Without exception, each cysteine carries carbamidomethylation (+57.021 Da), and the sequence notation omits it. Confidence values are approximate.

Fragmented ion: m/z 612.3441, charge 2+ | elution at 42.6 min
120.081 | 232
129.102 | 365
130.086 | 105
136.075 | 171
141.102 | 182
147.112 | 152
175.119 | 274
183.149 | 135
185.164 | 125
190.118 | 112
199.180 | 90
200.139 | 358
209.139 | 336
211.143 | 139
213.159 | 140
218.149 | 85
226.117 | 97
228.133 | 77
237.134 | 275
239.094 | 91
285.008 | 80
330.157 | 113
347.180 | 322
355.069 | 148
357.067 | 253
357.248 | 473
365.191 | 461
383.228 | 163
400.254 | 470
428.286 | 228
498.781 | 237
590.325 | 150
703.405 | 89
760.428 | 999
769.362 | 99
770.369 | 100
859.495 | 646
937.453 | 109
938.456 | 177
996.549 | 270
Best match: NIHVGLSLSQR
Assignment confidence: high
Runners-up: none in contention
Mods: none; Chemical formula: C52H90N18O16; Intensity explained: 49%; Cleavages seen: 6 of 10; Protein's organism: Mus musculus
Fragment ions: 175.119 (y1) | 200.139 (a2) | 209.139 (HV-CO internal) | 228.133 (b2) | 237.134 (HV internal) | 347.180 (b3-H2O) | 365.191 (b3) | 498.781 (y9 2+) | 590.325 (y5) | 703.405 (y6) | 760.428 (y7) | 859.495 (y8) | 996.549 (y9)

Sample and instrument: The sample originates from Mus musculus. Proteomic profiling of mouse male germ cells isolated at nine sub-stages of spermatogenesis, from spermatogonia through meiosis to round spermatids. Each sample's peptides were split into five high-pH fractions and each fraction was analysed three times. Conditions of this sample: material: male germ cells; fraction: fraction 5. Peptides were produced with trypsin as the protease. Fragmentation was carried out by HCD, with Q Exactive HF as the instrument.